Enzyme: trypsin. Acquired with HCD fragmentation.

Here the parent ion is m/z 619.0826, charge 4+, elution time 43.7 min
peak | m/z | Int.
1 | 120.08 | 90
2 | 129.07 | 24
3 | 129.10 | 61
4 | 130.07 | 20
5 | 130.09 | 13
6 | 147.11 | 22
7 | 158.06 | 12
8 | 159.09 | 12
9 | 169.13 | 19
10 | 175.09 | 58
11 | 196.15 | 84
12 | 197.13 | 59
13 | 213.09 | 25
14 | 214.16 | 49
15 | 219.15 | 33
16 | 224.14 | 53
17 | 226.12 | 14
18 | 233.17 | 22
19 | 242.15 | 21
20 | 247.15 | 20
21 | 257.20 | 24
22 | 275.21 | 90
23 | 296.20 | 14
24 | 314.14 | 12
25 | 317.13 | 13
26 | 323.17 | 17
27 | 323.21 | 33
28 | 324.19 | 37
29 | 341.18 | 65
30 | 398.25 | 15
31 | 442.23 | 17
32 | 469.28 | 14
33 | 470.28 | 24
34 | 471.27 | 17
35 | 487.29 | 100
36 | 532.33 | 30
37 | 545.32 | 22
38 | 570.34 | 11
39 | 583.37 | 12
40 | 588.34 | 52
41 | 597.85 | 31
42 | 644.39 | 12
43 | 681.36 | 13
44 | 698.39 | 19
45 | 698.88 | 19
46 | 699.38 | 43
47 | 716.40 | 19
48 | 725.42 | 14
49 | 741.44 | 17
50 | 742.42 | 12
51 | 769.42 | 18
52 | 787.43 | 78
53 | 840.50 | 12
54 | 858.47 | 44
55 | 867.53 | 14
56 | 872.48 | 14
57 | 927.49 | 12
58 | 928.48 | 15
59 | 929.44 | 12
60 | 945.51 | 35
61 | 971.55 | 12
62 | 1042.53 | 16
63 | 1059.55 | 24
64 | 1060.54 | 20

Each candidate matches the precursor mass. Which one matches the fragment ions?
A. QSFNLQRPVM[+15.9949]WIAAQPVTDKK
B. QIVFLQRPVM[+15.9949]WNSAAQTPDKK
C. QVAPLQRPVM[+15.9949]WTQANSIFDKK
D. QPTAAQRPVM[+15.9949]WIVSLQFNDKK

B

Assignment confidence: confident
Peak labels:
ion	m/z
y1 +K	147.11
y2 +K	275.21
y4 +PD	487.29
y5 +T	588.34
y6 +Q	716.40
y7 +A	787.43
y8 +A	858.47
y9 +S	945.51
y10 +N	1059.55
b2 +QI	242.15
y1-H2O	129.10
y1-NH3	130.09
y2-H2O	257.20
y4-H2O	469.28
y6-H2O	698.39
y6-NH3	699.38
y7-H2O	769.42
y9-H2O	927.49
y9-NH3	928.48
b2-H2O	224.14
b3-H2O	323.21
b3-NH3	324.19
b4-H2O	470.28
b4-NH3	471.27
b5-H2O	583.37
b7-H2O	867.53
b9-H2O 2+	532.33
b11-H2O 2+	698.88
a2	214.16
internal-PV-CO	169.13
internal-PV	197.13
internal-PD	213.09
internal-VF-CO	219.15
internal-VF	247.15
internal-TPD	314.14
internal-PDK	341.18
internal-LQR	398.25
internal-TPDK	442.23
internal-FLQR	545.32
imm. F	120.08
imm. W	159.09